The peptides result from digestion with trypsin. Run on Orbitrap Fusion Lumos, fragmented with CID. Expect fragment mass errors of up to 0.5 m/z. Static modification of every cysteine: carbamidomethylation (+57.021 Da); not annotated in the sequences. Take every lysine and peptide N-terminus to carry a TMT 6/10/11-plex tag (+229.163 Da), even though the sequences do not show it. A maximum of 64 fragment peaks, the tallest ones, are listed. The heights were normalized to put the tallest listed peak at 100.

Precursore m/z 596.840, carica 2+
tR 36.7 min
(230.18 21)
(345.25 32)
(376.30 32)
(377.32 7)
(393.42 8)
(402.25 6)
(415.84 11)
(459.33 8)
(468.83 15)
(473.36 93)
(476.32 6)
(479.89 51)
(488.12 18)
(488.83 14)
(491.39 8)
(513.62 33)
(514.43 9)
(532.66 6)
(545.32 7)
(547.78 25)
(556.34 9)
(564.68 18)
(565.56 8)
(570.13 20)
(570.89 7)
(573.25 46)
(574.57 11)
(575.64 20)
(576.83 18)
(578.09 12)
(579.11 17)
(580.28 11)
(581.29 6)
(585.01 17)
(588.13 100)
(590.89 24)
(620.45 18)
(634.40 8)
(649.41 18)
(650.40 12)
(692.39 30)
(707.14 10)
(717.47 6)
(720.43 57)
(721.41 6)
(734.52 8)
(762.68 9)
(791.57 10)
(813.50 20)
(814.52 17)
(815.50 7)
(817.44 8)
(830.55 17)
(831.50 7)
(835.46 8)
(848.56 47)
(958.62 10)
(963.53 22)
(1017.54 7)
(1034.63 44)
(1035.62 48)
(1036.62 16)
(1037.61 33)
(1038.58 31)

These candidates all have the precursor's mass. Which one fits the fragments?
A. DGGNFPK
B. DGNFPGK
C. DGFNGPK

Candidate A. Per candidate, the matched b and y ions number 12 for A, 6 for B and 8 for C.

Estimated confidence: near certain
Peak labels: b1 = 345.25, y1 = 376.30, y1 isotope = 377.32, b2 = 402.25, b3 = 459.33, y2 = 473.36, a4 = 545.32, b4-NH3 = 556.34, b4 = 573.25, parent-H2O^2 = 588.13, y3 = 620.45, y4-NH3 = 717.47, b5 = 720.43, b5 isotope = 721.41, y4 = 734.52, y5 = 791.57, b6 = 817.44, y6-H2O = 830.55, y6 = 848.56